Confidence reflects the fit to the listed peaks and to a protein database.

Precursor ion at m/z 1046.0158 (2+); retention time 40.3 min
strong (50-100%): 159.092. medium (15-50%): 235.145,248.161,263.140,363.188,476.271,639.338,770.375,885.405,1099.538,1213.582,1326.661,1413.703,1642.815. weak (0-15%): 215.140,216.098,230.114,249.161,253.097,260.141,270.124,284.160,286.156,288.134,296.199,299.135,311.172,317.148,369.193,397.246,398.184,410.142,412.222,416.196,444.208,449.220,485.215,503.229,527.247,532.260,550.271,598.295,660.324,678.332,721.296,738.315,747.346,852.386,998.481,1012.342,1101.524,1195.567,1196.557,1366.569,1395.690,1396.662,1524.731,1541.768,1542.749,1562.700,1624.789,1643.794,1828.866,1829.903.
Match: YVWTQSINTLDMYIDTK (prob. 0.99)
PTMs: none
Monoisotopic mass: 2090.0030 Da
Explained intensity: 86%
Neutral mass: 2090.017 Da
Peak labels:
y2: 248.161
y3: 363.188
y4: 476.271
y5: 639.338
y6: 770.375
y7: 885.405
y8: 998.481
y9: 1099.538
y10: 1213.582
y11: 1326.661
y12: 1413.703
y13: 1541.768
y14: 1642.815
y15: 1828.866
b2: 263.140
b3: 449.220
b4: 550.271
b5: 678.332
y10-H2O: 1195.567
y10-NH3: 1196.557
y10-H2O^2: 598.295
y12-H2O: 1395.690
y12-NH3: 1396.662
y13-NH3: 1524.731
y14-H2O: 1624.789
b4-H2O: 532.260
b5-H2O: 660.324
b6-H2O: 747.346
a2: 235.145
internal-TL: 215.140
internal-QS: 216.098
internal-TQ: 230.114
internal-WT-CO: 260.141
internal-WT-H2O: 270.124
internal-VW: 286.156
internal-WT: 288.134
internal-TQS-H2O: 299.135
internal-TQS: 317.148
internal-WTQ-H2O: 398.184
internal-DMY: 410.142
internal-WTQ: 416.196
internal-NTLD: 444.208
internal-WTQS: 503.229
immonium W: 159.092

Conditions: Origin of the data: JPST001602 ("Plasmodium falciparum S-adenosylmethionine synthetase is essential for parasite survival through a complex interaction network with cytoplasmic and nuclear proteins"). Digestion enzyme: trypsin. Fragmentation type: HCD.